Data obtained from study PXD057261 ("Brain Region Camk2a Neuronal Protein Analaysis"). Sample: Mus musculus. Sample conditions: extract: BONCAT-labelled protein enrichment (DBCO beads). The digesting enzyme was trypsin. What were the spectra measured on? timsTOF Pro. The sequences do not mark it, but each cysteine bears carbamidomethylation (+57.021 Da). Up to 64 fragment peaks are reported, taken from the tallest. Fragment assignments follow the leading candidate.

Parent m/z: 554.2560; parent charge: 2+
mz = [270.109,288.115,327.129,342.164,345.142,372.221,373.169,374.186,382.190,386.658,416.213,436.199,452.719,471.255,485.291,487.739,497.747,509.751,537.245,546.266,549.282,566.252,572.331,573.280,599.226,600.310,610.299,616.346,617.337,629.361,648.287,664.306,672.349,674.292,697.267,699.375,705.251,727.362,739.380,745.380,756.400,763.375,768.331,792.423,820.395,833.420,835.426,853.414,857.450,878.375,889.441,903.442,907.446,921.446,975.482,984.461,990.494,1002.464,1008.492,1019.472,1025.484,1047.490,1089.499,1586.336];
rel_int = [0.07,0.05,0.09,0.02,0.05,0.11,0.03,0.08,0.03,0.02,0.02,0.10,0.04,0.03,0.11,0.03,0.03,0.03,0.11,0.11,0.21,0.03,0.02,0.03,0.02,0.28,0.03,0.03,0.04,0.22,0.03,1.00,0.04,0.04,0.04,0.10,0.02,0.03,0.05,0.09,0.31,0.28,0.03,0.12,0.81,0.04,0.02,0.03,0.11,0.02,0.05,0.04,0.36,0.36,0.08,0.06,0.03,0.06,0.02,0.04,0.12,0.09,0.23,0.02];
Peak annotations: y3+ at 436.20, y4+ at 549.28, y5+ at 664.31, y6+ at 763.38, y6++ at 382.19, y7+ at 820.40, y8+ at 921.45, b3+ at 288.12, b4+ at 345.14, y5-CH4SO+ at 600.31, y6-CH4SO+ at 699.38, y7-CH4SO+ at 756.40, y8-CH4SO+ at 857.45, y8-H2O+ at 903.44, y8-NH3++ at 452.72, y9-H2O++ at 487.74, b3-H2O+ at 270.11, b4-H2O+ at 327.13, internal TGVD at 373.17
Best hit: DATGVDINM(ox)R
Estimated probability: 99%
Close rivals: none
Modifications: oxidation on M9 | Calculated monoisotopic mass: 1106.5026 Da | Error: -4.7 ppm | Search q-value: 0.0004 | Precursor neutral mass: 1106.497 Da | Order not shown by the fragments: D1-A2, N8-R10